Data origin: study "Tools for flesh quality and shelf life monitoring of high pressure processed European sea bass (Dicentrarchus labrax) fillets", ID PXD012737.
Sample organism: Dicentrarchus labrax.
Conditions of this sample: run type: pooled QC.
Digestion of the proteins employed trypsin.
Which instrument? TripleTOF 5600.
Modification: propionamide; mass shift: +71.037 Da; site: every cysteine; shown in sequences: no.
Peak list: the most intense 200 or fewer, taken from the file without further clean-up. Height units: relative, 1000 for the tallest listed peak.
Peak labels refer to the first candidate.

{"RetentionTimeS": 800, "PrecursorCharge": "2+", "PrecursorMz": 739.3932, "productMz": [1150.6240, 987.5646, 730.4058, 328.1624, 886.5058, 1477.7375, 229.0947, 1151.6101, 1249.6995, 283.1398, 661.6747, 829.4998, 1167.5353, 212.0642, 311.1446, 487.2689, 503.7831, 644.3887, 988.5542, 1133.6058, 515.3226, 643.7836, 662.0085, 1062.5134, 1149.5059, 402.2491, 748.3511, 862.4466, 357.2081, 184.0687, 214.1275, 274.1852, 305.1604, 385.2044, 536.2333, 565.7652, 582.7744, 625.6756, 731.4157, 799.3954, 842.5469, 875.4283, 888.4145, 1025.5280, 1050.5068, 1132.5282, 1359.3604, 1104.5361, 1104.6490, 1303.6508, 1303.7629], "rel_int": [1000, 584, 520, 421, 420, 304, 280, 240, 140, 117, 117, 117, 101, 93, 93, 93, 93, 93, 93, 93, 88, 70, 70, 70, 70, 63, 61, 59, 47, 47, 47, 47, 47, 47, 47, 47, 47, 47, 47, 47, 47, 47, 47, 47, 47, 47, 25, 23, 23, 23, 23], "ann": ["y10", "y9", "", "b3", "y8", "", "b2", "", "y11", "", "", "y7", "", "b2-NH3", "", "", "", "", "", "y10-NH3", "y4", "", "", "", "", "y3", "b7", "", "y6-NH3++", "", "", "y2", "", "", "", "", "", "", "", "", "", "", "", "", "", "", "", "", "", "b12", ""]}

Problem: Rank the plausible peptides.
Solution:
1) NNVYTGVSQIQVR [almost certain]

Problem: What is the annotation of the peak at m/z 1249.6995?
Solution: The peak at m/z 1249.6995 belongs to y11, i.e. the last 11 residues (VYTGVSQIQVR), charge 1+.

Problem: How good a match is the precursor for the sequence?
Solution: +2.3 ppm, based on a calculated m/z of 739.3915.